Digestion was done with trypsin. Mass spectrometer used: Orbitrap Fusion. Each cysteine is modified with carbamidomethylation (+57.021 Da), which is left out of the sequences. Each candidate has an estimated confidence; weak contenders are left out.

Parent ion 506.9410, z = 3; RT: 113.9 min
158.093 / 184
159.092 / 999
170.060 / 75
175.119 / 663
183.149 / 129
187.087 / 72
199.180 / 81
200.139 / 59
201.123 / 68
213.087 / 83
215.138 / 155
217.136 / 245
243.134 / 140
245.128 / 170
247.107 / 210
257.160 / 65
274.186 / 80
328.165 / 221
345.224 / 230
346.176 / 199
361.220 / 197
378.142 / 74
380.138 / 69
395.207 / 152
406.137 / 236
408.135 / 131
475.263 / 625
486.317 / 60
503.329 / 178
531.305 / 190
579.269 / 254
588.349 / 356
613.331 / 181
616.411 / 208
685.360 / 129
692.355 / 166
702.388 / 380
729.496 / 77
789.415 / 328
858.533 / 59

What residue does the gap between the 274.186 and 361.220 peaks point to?
Taking the difference yields 87.034, in agreement with serine (S), residue mass 87.032.

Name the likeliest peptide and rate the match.
PFTLATWNINSVR (0.99)

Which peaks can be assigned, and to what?
* 158.093 = y1-NH3
* 159.092 = imm. W
* 175.119 = y1
* 215.138 = int TL
* 217.136 = a2
* 245.128 = b2
* 257.160 = y2-NH3
* 274.186 = y2
* 328.165 = b3-H2O
* 346.176 = b3
* 361.220 = y3
* 475.263 = y4
* 588.349 = y5
* 613.331 = b6-H2O
* 685.360 = y6-NH3
* 702.388 = y6

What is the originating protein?
Exodeoxyribonuclease III, putative (SPO3425, Q5LMY7, Ruegeria pomeroyi), residues 2 to 14.

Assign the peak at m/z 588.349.
m/z 588.349 is assigned as y5, that is, the last 5 residues (INSVR), charge 1+.

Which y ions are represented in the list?
y1, y2, y3, y4, y5 and y6.

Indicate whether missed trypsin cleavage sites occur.
None.